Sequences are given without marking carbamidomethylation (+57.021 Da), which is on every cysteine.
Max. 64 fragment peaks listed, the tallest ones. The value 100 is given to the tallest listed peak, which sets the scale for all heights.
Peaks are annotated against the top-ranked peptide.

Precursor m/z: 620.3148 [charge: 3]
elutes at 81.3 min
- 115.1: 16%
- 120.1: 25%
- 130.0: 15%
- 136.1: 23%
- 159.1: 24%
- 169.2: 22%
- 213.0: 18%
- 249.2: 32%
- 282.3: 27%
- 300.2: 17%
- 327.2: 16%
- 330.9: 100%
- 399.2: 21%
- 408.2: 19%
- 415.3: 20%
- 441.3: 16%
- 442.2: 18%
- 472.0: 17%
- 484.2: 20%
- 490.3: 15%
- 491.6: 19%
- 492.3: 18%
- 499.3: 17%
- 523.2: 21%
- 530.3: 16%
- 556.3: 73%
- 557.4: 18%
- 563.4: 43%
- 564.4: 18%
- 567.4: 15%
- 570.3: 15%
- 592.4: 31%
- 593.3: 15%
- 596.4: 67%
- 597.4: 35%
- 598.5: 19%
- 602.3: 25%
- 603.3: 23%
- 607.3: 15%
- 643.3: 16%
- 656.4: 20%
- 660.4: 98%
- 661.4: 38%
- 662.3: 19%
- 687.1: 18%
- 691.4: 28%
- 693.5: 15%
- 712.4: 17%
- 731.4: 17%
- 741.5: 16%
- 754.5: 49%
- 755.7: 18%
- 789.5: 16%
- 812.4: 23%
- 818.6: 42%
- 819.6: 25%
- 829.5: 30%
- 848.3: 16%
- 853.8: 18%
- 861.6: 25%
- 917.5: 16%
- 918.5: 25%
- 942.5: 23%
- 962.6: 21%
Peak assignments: 563.4 -> y5; 282.3 -> y5^2; 660.4 -> y6; 330.9 -> y6^2; 731.4 -> y7; 818.6 -> y8; 917.5 -> y9; 399.2 -> b5; 530.3 -> b6; 829.5 -> b8; 942.5 -> b9; 472.0 -> b9^2; 115.1 -> a2; 643.3 -> b7 or y6-17; 159.1 -> immonium W; 564.4 -> y5 M+1; 661.4 -> y6 M+1; 819.6 -> y8 M+1
Top hit: AAAANMLWIVSAPPSGM[Oxidation]R
Estimated probability: 99%
Molecular formula: C81H131N23O23S2
Theoretical neutral mass: 1857.9230 Da
Error: -0.2 ppm
Share of listed intensity explained: 36%
Backbone bonds with an ion: 8 of 17
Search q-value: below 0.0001
Protein match: MIR domain-containing protein (TGME49_228630, S8GFY7)
Protein positions: 128-145
Protein's organism: Toxoplasma gondii
Precursor neutral mass: 1857.923 Da
Stretches of unproven order: A1-N5, L7-W8, P14-R18

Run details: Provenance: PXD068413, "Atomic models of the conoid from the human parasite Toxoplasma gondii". Source species: Toxoplasma gondii. Proteins were subjected to digestion with trypsin. The instrument in this experiment was Orbitrap Eclipse. Fragments were measured at unit resolution, so match them within 0.5 m/z.